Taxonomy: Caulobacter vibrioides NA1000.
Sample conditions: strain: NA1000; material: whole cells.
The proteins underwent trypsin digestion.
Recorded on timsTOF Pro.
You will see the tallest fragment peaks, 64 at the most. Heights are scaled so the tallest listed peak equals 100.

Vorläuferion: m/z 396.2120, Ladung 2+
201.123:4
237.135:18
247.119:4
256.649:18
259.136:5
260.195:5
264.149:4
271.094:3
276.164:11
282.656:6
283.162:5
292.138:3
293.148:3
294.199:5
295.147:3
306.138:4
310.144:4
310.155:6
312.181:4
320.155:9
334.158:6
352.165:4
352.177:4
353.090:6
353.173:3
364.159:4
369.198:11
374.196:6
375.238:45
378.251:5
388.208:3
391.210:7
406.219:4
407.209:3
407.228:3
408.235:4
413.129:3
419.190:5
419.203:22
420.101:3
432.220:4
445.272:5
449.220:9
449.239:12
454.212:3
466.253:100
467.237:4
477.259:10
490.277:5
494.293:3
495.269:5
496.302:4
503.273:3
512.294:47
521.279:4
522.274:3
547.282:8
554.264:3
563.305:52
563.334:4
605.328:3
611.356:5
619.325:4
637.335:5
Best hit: DLPPGHR
Conf.: strong
Lower-ranked matches: n/a
PTMs: none
Monoisotopic mass: 790.4086 Da
Precursor mass error: +1.1 ppm
Share of listed intensity explained: 33%
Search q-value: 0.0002
Source protein: 2-oxoglutarate-dependent ethylene/succinate-forming enzyme (CCNA_00200, A0A0H3C4P2)
Position in protein: 103-109
Protein's organism: Caulobacter vibrioides
Observed mass: 790.409 Da
Interpreted peaks:
201.123:4 <a2>
237.135:18 <unknown>
247.119:4 <unknown>
256.649:18 <unknown>
259.136:5 <unknown>
260.195:5 <unknown>
264.149:4 <unknown>
271.094:3 <unknown>
276.164:11 <unknown>
282.656:6 <unknown>
283.162:5 <unknown>
292.138:3 <internal PGH>
293.148:3 <unknown>
294.199:5 <unknown>
295.147:3 <y2-NH3>
306.138:4 <unknown>
310.144:4 <unknown>
310.155:6 <unknown>
312.181:4 <y2>
320.155:9 <unknown>
334.158:6 <unknown>
352.165:4 <unknown>
352.177:4 <y3-NH3>
353.090:6 <unknown>
353.173:3 <unknown>
364.159:4 <unknown>
369.198:11 <y3>
374.196:6 <unknown>
375.238:45 <unknown>
378.251:5 <unknown>
388.208:3 <unknown>
391.210:7 <unknown>
406.219:4 <unknown>
407.209:3 <unknown>
407.228:3 <unknown>
408.235:4 <unknown>
413.129:3 <unknown>
419.190:5 <unknown>
419.203:22 <unknown>
420.101:3 <unknown>
432.220:4 <unknown>
445.272:5 <unknown>
449.220:9 <y4-NH3>
449.239:12 <unknown>
454.212:3 <unknown>
466.253:100 <y4>
467.237:4 <unknown>
477.259:10 <unknown>
490.277:5 <unknown>
494.293:3 <unknown>
495.269:5 <unknown>
496.302:4 <unknown>
503.273:3 <unknown>
512.294:47 <unknown>
521.279:4 <unknown>
522.274:3 <unknown>
547.282:8 <unknown>
554.264:3 <unknown>
563.305:52 <y5>
563.334:4 <unknown>
605.328:3 <unknown>
611.356:5 <unknown>
619.325:4 <unknown>
637.335:5 <unknown>